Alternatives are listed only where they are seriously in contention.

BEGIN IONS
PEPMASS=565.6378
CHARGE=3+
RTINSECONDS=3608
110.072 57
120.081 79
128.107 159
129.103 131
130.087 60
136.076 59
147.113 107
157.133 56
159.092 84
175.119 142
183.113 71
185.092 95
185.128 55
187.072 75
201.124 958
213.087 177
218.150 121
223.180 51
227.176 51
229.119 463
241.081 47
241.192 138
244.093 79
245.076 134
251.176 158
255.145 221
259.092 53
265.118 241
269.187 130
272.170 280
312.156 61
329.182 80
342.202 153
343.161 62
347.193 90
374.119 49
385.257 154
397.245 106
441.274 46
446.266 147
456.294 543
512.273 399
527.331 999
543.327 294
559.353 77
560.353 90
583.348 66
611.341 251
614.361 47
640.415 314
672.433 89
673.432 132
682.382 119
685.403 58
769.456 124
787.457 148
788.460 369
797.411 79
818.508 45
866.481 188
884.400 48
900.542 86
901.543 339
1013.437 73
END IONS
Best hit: (ac)-ILQDVADEEIAALPR
Confidence in the match: 0.85
Modifications: acetylation on the N-terminus
Chemical formula: C74H123N19O26
Precursor mass error: +1.7 ppm
Explained intensity: 48%
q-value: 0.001
Protein: Small ribosomal subunit protein uS14m (MRPS14, O60783)
Protein positions: 66-80
Neutral mass: 1693.892 Da
What each peak is: 175.119 is y1, 272.170 is y2, 385.257 is y3, 456.294 is y4, 527.331 is y5, 640.415 is y6, 769.456 is y7, 269.187 is b2, 397.245 is b3, 512.273 is b4, 611.341 is b5, 682.382 is b6, 797.411 is b7, 255.145 is y2-NH3, 251.176 is b2-H2O, 128.107 is a1, 241.192 is a2, 583.348 is a5, 157.133 is internal-IA-CO, 185.128 is internal-IA, 187.072 is internal-AD, 241.081 is internal-EE-H2O, 244.093 is internal-QD, 245.076 is internal-DE, 259.092 is internal-EE, 343.161 is internal-QDV, 374.119 is internal-DEE

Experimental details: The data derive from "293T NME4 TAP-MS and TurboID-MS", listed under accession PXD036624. The biological material was derived from Homo sapiens. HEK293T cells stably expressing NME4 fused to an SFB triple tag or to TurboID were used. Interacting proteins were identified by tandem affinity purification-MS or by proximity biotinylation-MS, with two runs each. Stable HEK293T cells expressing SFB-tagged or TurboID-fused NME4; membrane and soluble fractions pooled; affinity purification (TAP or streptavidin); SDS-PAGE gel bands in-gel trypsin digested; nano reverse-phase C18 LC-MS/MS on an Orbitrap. Sample conditions: strain: HEK293T; material: cells; treatment: bait: NME4. The proteins underwent trypsin digestion. MS instrument: Q Exactive HF | fragmentation: HCD.